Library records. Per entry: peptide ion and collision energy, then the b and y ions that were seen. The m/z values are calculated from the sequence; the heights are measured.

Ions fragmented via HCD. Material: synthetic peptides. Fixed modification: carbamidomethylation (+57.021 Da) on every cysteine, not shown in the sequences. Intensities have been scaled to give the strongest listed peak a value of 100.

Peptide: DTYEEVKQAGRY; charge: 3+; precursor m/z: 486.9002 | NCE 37
picco 182.081: 11 "y1"
picco 217.082: 16 "b2"
picco 338.182: 2 "y2"
picco 361.701: 18 "y6++"
picco 395.204: 23 "y3"
picco 411.235: 9 "y7++"
picco 466.241: 64 "y4"
picco 475.756: 6 "y8++"
picco 540.278: 22 "y9++"
picco 594.299: 100 "y5"
picco 621.809: 16 "y10++"
picco 722.394: 76 "y6"
picco 821.463: 31 "y7"
picco 950.505: 26 "y8"
picco 1079.548: 9 "y9"

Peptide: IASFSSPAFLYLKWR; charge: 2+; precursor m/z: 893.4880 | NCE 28
picco 175.119: 9 "y1"
picco 185.128: 19 "b2"
picco 272.160: 21 "b3"
picco 361.198: 14 "y2"
picco 419.229: 4 "b4"
picco 489.293: 14 "y3"
picco 506.261: 4 "b5"
picco 593.293: 4 "b6"
picco 597.345: 21 "y9++"
picco 602.377: 11 "y4"
picco 640.861: 15 "y10++"
picco 684.377: 9 "y11++"
picco 757.911: 14 "y12++"
picco 761.383: 3 "b8"
picco 765.441: 22 "y5"
picco 801.427: 42 "y13++"
picco 836.946: 19 "y14++"
picco 878.525: 18 "y6"
picco 908.451: 2 "b9"
picco 1021.535: 2 "b10"
picco 1025.593: 11 "y7"
picco 1096.630: 7 "y8"
picco 1184.599: 2 "b11"
picco 1193.683: 100 "y9"
picco 1280.715: 38 "y10"
picco 1367.747: 39 "y11"
picco 1514.815: 6 "y12"
picco 1601.848: 10 "y13"

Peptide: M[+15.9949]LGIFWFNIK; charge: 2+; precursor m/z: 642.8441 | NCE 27
picco 147.113: 8 "y1"
picco 260.197: 4 "y2"
picco 261.127: 56 "b2"
picco 318.148: 26 "b3"
picco 374.240: 10 "y3"
picco 427.732: 1 "y6++"
picco 431.232: 14 "b4"
picco 521.308: 20 "y4"
picco 578.301: 4 "b5"
picco 707.388: 25 "y5"
picco 764.380: 2 "b6"
picco 854.456: 78 "y6"
picco 911.448: 2 "b7"
picco 967.540: 19 "y7"
picco 1024.562: 100 "y8"
picco 1137.646: 10 "y9"

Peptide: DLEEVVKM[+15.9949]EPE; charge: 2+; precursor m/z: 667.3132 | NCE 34
picco 148.060: 9 "y1"
picco 229.118: 42 "b2"
picco 245.113: 100 "y2"
picco 358.161: 28 "b3"
picco 374.156: 2 "y3"
picco 374.681: 1 "y6++"
picco 407.221: 1 "b7++"
picco 424.215: 1 "y7++"
picco 480.739: 1 "b8++"
picco 487.203: 21 "b4"
picco 521.191: 3 "y4"
picco 586.272: 11 "b5"
picco 649.286: 15 "y5"
picco 685.340: 4 "b6"
picco 748.355: 11 "y6"
picco 813.435: 1 "b7"
picco 847.423: 4 "y7"
picco 960.471: 2 "b8"
picco 976.466: 3 "y8"
picco 1089.513: 4 "b9"
picco 1105.508: 2 "y9"